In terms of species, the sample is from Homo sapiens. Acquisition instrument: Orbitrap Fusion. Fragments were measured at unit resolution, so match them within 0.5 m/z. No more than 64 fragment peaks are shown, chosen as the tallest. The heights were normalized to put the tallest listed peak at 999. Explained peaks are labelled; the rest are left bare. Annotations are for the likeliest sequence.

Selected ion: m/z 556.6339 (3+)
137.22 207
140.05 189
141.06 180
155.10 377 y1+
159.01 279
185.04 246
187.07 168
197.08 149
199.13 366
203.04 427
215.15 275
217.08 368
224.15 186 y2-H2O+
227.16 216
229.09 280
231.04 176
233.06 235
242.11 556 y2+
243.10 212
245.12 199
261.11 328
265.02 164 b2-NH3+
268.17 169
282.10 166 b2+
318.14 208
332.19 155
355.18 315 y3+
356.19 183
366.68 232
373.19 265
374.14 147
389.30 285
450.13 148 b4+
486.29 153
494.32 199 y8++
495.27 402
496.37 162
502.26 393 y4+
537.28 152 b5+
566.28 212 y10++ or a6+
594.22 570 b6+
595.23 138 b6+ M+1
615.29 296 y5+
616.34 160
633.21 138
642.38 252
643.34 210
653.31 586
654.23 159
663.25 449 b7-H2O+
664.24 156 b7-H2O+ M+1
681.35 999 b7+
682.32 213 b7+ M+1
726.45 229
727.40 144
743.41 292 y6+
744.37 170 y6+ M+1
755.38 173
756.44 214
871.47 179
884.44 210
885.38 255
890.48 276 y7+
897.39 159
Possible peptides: {"DR[Label:13C(6)15N(4)]PASGSPFQLFLSK[Label:13C(6)15N(2)]": "99%"}
Elemental formula: C63[13C]12H116N14[15N]6O22 | Calculated monoisotopic mass: 1666.8798 Da | Error: +0.1 ppm | Source protein: E3 ubiquitin-protein ligase UHRF1 (UHRF1, Q96T88) | Organism: Homo sapiens | Observed mass: 1666.880 Da